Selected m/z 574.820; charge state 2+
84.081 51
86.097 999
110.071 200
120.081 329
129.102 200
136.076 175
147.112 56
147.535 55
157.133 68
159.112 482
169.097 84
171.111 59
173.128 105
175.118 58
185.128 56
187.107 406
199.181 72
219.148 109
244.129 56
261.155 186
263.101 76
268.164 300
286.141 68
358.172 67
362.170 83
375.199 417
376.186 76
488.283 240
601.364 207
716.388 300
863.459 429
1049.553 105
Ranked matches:
#1 VSVFDLINNK - very strong
Molecular formula: C52H85N13O16
Calculated monoisotopic mass: 1147.6237 Da
Protein: Periodic tryptophan protein 2 (PWP2, P25635)
Species: Saccharomyces cerevisiae
Precursor neutral mass: 1147.625 Da
Order not shown by the fragments: none
Fragment annotation: 147.112 [y1], 261.155 [y2], 375.199 [y3], 488.283 [y4], 601.364 [y5], 716.388 [y6], 863.459 [y7], 1049.553 [y9], 187.107 [b2], 129.102 [y1-H2O], 244.129 [y2-NH3], 358.172 [y3-NH3], 169.097 [b2-H2O], 268.164 [b3-H2O], 159.112 [a2], 263.101 [int FD], 362.170 [int VFD], 376.186 [int FDL], 84.081 [K-NH3 immonium], 86.097 [L/I immonium], 120.081 [F immonium]

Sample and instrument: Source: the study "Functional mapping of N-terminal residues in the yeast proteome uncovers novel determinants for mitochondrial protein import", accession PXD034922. The sample comes from Saccharomyces cerevisiae. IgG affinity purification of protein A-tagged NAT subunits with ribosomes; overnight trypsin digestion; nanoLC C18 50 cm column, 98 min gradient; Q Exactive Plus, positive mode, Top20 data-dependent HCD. Proteins were proteolysed with trypsin. Frag. method: HCD.